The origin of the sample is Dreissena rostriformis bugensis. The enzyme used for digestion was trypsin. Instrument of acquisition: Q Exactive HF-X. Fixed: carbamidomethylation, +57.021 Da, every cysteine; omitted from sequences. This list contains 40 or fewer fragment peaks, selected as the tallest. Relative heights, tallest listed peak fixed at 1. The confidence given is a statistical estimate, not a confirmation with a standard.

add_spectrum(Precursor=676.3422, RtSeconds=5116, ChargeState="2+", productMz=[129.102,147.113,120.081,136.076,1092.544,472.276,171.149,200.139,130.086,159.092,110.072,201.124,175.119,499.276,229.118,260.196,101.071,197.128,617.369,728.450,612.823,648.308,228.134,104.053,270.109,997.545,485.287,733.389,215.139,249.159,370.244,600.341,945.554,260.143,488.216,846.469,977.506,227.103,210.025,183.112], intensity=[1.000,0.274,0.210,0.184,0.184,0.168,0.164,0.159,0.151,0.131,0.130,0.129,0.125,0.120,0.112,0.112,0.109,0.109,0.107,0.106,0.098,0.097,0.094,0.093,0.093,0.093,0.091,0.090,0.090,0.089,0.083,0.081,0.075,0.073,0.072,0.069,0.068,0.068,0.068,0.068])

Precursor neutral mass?
First m/z − 1.00728, then × 2: 1350.670 Da.

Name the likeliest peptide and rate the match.
MKDMLCVDLVK
Certainty: 99%
Other possibilities: nothing close

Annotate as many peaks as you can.
129.10 [y(1)-H2O], 147.11 [y(1)], 1092.54 [y(9)], 130.09 [y(1)-NH3], 104.05 [imm. M], 733.39 [y(6)], 260.14 [b(2)], 488.22 [b(8)-H2O 2+], 846.47 [y(7)], 977.51 [y(8)]